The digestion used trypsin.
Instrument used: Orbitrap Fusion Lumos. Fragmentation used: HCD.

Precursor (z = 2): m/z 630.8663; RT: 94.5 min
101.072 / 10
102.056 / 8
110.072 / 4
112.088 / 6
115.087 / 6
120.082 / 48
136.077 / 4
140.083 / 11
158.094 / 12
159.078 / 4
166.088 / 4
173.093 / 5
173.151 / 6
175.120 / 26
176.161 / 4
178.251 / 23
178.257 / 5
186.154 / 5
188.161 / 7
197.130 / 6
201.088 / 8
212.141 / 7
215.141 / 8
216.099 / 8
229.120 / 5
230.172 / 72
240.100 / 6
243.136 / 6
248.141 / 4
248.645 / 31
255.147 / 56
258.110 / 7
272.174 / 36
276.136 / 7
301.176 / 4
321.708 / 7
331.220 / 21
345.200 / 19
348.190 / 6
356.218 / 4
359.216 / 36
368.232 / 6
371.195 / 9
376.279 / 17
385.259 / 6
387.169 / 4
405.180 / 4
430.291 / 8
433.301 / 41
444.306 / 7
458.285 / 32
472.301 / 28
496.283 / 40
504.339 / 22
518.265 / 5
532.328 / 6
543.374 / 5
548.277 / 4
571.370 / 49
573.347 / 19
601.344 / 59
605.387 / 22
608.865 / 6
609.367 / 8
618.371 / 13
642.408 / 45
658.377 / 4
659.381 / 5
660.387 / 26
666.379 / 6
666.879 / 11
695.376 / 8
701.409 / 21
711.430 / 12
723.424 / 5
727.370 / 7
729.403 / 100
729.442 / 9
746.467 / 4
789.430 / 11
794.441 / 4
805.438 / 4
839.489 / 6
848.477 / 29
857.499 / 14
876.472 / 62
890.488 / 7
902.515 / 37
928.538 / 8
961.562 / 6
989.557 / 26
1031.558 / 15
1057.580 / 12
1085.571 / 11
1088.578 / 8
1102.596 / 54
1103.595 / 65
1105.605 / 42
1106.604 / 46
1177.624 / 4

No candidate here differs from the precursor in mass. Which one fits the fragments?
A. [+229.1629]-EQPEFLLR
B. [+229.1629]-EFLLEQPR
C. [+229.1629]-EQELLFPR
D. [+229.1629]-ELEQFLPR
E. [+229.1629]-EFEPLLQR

Chosen: D ([+229.1629]-ELEQFLPR). Matches among the b and y ions: 3 for A, 5 for B, 7 for C, 13 for D and 3 for E.

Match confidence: 99%
Ions assigned:
101.07 → imm. Q
102.06 → imm. E
112.09 → imm. R-NH3
120.08 → imm. F
158.09 → y(1)-NH3
175.12 → y(1)
230.17 → intact tag
255.15 → y(2)-NH3
272.17 → y(2)
331.22 → a(1)
359.22 → b(1)
368.23 → y(3)-NH3
371.20 → int(LEQ)
385.26 → y(3)
387.17 → int(EQF-H2O)
405.18 → int(EQF)
444.31 → a(2)
472.30 → b(2)
518.27 → int(LEQF)
532.33 → y(4)
573.35 → a(3)
601.34 → b(3)
660.39 → y(5)
701.41 → a(4)
729.40 → b(4)
789.43 → y(6)
848.48 → a(5)
876.47 → b(5)
902.52 → y(7)
961.56 → a(6)
989.56 → b(6)